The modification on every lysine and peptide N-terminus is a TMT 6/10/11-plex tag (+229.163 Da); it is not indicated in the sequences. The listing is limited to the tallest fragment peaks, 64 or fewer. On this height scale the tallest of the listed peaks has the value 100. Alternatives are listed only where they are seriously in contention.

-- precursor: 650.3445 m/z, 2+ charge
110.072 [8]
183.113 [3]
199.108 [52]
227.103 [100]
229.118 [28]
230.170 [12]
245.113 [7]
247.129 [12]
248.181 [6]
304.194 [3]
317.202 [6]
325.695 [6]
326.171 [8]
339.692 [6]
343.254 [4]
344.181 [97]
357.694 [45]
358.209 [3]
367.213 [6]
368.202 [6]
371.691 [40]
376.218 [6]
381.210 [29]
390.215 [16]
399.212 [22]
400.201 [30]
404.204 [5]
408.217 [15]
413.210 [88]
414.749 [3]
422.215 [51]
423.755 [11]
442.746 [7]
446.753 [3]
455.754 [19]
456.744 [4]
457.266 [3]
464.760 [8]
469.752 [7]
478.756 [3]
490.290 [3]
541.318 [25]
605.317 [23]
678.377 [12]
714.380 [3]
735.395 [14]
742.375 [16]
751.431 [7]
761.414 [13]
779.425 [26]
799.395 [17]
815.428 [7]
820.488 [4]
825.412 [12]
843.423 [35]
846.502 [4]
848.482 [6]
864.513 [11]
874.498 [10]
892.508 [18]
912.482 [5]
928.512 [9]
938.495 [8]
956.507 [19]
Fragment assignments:
247.129 → y2 +EV
344.181 → y3 +P
457.266 → y4 +I
343.254 → b1 +L
490.290 → b2 +M(ox)
605.317 → b3 +D
742.375 → b4 +H
371.691 → b4 2+
843.423 → b5 +T
422.215 → b5 2+
956.507 → b6 +I
478.756 → b6 2+
229.118 → y2-H2O
326.171 → y3-H2O
541.318 → b3-CH4SO
678.377 → b4-CH4SO
779.425 → b5-CH4SO
825.412 → b5-H2O
413.210 → b5-H2O 2+
892.508 → b6-CH4SO
938.495 → b6-H2O
469.752 → b6-H2O 2+
714.380 → a4
815.428 → a5
928.512 → a6
199.108 → PE-CO internal
227.103 → PE internal
110.072 → imm(H)
230.170 → cleaved tag
Leading candidate: LM(ox)DHTIPEV (prob. 0.99)
Mods: oxidation on M2; Chemical formula: C54[13C]4H95N12[15N]O18S; Precursor mass error: +0.1 ppm; Share of listed intensity explained: 67%; Bonds covered: 7 of 8; Organism: Homo sapiens; Neutral mass: 1298.674 Da

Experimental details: The biological source of the sample is Homo sapiens. Experimental condition: strain: SK-MEL-5; material: melanoma cells. The sample was digested using trypsin. Which instrument and fragmentation? Orbitrap Exploris 480 and HCD.